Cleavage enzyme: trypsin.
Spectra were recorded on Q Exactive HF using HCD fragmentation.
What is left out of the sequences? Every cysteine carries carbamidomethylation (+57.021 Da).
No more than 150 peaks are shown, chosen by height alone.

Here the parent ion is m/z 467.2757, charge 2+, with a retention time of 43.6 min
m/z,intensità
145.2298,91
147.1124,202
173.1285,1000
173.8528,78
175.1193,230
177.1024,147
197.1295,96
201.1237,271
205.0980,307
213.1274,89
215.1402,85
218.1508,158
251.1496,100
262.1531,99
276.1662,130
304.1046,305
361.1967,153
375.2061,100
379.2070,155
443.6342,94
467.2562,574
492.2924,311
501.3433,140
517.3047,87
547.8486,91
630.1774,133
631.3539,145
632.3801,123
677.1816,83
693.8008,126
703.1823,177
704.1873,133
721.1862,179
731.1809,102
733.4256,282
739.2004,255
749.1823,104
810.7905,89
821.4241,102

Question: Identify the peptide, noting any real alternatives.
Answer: SLTMVAIAK
Certainty: very strong, 99%

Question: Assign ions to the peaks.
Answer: 173.1285 a2 | 733.4256 y7 | 201.1237 b2 | 147.1124 y1 | 218.1508 y2 | 501.3433 y5 | 632.3801 y6

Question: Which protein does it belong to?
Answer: Serine beta-lactamase-like protein LACTB, mitochondrial (LACTB, P83095), residues 170 to 178.

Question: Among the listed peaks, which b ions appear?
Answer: b2.

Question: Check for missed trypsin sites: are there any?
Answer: None present.